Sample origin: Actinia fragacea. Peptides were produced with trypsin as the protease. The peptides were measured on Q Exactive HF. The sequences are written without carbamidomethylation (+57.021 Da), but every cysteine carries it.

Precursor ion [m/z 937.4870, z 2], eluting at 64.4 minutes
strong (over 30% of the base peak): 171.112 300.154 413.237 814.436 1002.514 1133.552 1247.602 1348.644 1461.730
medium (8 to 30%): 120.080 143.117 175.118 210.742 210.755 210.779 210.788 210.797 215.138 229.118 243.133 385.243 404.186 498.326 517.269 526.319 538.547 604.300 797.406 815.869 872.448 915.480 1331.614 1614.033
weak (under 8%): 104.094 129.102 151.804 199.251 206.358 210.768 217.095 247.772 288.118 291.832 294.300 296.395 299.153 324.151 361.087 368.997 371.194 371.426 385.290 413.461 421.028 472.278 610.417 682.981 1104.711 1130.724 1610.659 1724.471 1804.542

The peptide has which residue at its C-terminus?
It is arginine (R).

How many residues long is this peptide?
17 residues.

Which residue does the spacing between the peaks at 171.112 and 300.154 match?
Measured gap 129.042 versus residue mass 129.043: a match to glutamate (E).

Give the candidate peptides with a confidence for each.
* AVEILTNMSTPLSLNDR (99%)

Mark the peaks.
143.117 → a2
171.112 → b2
175.118 → y1
215.138 → int. LT
229.118 → int. VE
243.133 → int. EI
300.154 → b3
385.243 → a4
404.186 → y3
413.237 → b4
498.326 → a5
517.269 → y4
526.319 → b5
604.300 → y5
797.406 → y7-17
814.436 → y7
872.448 → b8
915.480 → y8
1002.514 → y9
1133.552 → y10
1247.602 → y11
1331.614 → y12-17
1348.644 → y12
1461.730 → y13

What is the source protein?
T-complex protein 1 subunit delta (LOC116287567, A0A6P8HBP9, Actinia tenebrosa), residues 141 to 157.

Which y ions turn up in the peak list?
y1, y3, y4, y5, y7, y8, y9, y10, y11, y12 and y13.

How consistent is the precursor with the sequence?
Error in ppm: -1.1 (calculated m/z 937.4880).

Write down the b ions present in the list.
b2, b3, b4, b5 and b8.